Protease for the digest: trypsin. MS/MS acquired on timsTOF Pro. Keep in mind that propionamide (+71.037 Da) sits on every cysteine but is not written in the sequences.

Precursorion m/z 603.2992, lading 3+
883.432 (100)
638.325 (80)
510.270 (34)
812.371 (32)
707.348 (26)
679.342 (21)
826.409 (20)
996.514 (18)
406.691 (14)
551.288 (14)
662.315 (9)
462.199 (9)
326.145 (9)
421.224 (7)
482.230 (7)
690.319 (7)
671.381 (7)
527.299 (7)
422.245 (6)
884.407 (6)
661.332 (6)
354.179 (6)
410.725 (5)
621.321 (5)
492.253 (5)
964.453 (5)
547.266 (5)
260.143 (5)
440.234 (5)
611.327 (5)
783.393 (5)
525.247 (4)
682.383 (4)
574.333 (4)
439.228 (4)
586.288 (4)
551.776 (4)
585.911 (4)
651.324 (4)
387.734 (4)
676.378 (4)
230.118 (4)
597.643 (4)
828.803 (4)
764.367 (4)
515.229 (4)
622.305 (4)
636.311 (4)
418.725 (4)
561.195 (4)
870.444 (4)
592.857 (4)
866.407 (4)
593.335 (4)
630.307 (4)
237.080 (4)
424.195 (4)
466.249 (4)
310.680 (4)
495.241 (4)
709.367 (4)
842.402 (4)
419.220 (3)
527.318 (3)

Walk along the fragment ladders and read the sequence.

The precursor is at m/z 603.2992, its charge is 3+, and its neutral mass is 1806.876 Da.

From a start of water plus a proton (19.018), the y ions read from the C-terminal end:
y(n) 422.245: +403.227 = residues left unassigned
y(n) 551.288: +129.043 = E
y(n) 679.342: +128.054 = Q
y(n) 826.409: +147.067 = F
y(n) 883.432: +57.023 = G
y(n) 996.514: +113.082 = L/I
From the last y ion to the whole peptide (MH+): 811.37 = residues left unassigned

Series: b; read from: N-terminus; start: a proton (1.007):
b(n) 326.145: +325.138 = residues left unassigned
b(n) 439.228: +113.083 = L/I
b(n) 510.270: +71.042 = A
b(n) 638.325: +128.055 = Q
b(n) 812.371: +174.046 = C(+71.04)

Reading, N- to C-terminus: (325.138 Da)LAQCLGFQE(403.227 Da) (unresolved stretches are given as masses). Read L as L or I.

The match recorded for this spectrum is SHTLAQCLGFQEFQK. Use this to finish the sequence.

Gap 325.138 -> SHT (325.139)
Gap 403.227 -> FQK (403.222)
Its calculated mass is 1806.872 Da, and the precursor gives 1806.876.

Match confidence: 99%
Peaks accounted for: 422.245 is y3; 551.288 is y4; 679.342 is y5; 826.409 is y6; 883.432 is y7; 996.514 is y8; 326.145 is b3; 439.228 is b4; 510.270 is b5; 638.325 is b6; 812.371 is b7; 406.691 is b7 2+; 661.332 is y5-H2O; 662.315 is y5-NH3; 866.407 is y7-NH3; 783.393 is y13-H2O 2+; 421.224 is b4-H2O; 492.253 is b5-H2O; 964.453 is b9-H2O; 462.199 is internal GFQE